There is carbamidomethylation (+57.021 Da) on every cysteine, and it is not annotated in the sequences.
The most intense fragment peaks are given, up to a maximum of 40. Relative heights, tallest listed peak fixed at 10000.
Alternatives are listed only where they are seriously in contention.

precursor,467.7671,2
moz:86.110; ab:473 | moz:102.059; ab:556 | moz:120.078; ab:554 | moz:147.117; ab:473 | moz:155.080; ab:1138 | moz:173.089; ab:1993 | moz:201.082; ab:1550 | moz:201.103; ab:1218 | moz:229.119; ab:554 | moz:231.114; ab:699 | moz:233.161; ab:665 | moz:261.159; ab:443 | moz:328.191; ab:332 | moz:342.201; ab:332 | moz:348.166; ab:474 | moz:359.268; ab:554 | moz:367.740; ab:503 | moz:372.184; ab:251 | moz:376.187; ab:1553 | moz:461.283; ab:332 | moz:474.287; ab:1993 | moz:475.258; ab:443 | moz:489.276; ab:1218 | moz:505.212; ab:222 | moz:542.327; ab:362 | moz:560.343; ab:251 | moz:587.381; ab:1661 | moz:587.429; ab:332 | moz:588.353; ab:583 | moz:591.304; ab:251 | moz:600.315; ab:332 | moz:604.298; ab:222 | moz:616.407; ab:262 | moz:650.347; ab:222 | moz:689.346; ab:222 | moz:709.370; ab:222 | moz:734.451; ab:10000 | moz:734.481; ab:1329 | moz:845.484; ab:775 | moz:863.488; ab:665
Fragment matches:
ion	m/z
Imm-F	120.078
y1	147.117
a2	173.089
b2	201.082
internal-ID	229.119
internal-FI	261.159
internal-DLV	328.191
internal-IDL	342.201
b3	348.166
y3	359.268
y6²⁺	367.740
internal-FID	376.187
y4	474.287
internal-FIDL	489.276
y5	587.381
b6	689.346
y6	734.451
y7-H2O	845.484
y7	863.488
Interpretation: AEFIDLVK [99%]
Mods: none | Elemental formula: C44H71N9O13 | Error: +2.7 ppm | Matched intensity: 71% | Species: Helicobacter pylori

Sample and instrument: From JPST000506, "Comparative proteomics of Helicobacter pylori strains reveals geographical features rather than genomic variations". Enzyme: trypsin.